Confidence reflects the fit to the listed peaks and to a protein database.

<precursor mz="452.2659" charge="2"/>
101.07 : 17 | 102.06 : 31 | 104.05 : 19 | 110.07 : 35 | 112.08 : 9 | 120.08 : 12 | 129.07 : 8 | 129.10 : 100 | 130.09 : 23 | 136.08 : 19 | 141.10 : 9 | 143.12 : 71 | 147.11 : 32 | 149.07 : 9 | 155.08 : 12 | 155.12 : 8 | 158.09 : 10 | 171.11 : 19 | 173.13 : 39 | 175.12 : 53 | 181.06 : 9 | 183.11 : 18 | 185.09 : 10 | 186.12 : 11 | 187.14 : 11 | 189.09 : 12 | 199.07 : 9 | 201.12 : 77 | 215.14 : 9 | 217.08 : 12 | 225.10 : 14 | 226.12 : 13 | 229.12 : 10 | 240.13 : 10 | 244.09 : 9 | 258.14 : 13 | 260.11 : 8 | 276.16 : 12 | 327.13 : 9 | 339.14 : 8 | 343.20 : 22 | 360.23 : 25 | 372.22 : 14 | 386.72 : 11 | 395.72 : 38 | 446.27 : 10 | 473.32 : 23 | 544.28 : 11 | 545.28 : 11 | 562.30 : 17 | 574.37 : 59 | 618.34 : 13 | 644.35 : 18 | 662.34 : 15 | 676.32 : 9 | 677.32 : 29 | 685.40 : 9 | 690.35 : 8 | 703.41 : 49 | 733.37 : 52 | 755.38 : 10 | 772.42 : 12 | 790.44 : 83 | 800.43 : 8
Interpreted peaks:
147.11 → y1+
360.23 → y3+
473.32 → y4+
574.37 → y5+
703.41 → y6+
790.44 → y7+
395.72 → y7++
201.12 → b2+
129.10 → y1-H2O+
130.09 → y1-NH3+
343.20 → y3-NH3+
685.40 → y6-H2O+
386.72 → y7-H2O++
183.11 → b2-H2O+
173.13 → a2+
102.06 → immonium E
Match: LSETLGRK
Confidence: 0.99
Modifications: none
Elemental formula: C38H70N12O13
Precursor error: -1.4 ppm
Explained intensity: 47%
Cleavages seen: 6 of 7
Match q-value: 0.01
From protein: LIM and senescent cell antigen-like-containing domain protein 1 (Lims1, Q99JW4)

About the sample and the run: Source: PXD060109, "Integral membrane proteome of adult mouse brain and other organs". This one is from Mus musculus. Label-free quantitative proteomics of integral membrane fractions from brain and other organs of adult wild-type mice, used to compare the abundance of calcium transport systems (PMCA, NCX, SERCA) across tissues. There is one run per tissue. Sample conditions: genotype: wild type; material: lung; extract: integral membrane fraction (carbonate-extracted); time: adult. Protease used: trypsin.